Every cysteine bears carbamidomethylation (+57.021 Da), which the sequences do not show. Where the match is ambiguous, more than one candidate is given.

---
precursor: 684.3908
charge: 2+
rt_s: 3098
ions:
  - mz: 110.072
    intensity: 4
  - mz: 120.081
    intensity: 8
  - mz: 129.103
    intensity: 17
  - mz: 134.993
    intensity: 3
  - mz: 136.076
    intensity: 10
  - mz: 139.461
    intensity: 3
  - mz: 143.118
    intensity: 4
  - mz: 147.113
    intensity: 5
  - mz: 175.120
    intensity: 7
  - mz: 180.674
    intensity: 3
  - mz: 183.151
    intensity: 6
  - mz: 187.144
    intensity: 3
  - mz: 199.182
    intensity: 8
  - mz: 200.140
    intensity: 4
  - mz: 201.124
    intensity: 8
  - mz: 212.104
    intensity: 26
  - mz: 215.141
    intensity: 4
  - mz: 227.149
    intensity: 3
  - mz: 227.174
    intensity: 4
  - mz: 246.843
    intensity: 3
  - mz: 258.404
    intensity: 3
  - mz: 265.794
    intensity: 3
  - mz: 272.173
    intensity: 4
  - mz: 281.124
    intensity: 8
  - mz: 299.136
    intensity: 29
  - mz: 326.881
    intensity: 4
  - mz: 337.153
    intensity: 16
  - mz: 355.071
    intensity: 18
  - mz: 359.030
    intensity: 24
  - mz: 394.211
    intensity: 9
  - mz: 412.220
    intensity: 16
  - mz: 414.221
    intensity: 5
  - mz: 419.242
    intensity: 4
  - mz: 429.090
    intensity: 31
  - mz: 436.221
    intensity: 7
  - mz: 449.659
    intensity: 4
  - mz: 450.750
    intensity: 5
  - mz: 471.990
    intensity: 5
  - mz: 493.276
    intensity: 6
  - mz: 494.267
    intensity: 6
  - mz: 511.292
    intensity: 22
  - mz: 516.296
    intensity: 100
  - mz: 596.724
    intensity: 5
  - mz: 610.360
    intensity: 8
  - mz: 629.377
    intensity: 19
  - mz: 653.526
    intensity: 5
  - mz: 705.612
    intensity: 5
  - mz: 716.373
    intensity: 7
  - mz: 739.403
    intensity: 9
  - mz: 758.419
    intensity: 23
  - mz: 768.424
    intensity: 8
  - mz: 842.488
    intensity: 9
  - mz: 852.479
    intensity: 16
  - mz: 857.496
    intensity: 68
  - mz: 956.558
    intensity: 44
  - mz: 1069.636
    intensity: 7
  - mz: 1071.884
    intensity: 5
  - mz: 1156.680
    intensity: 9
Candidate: PNSLVVEIPPFR 99%
PTMs: none | Formula: C64H102N16O17 | Calculated monoisotopic mass: 1366.7609 Da | Intensity explained: 64% | Bond coverage: 9 of 11 | Source protein: Nuclear factor of activated T-cells, cytoplasmic 1 (NFATC1, O95644) | Taxon: Homo sapiens | Precursor neutral mass: 1366.767 Da | Residues the ladder does not order: P1-N2, P10-F11
What each peak is: y4 516.296, y7 857.496, y8 956.558, b3 299.136, b2 212.104, y6 758.419, b5 511.292, y5 629.377, b4 412.220, b8 852.479, y10 1156.680, b4-H2O 394.211, b7 739.403, b3-H2O 281.124, int(SL) 201.124, imm. F 120.081, b6 610.360, y9 1069.636, y1 175.120, b5-NH3 494.267, b5-H2O 493.276, y3 419.242

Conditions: The sample was obtained from Homo sapiens. Proteolytic enzyme: trypsin. The data were collected using HCD fragmentation.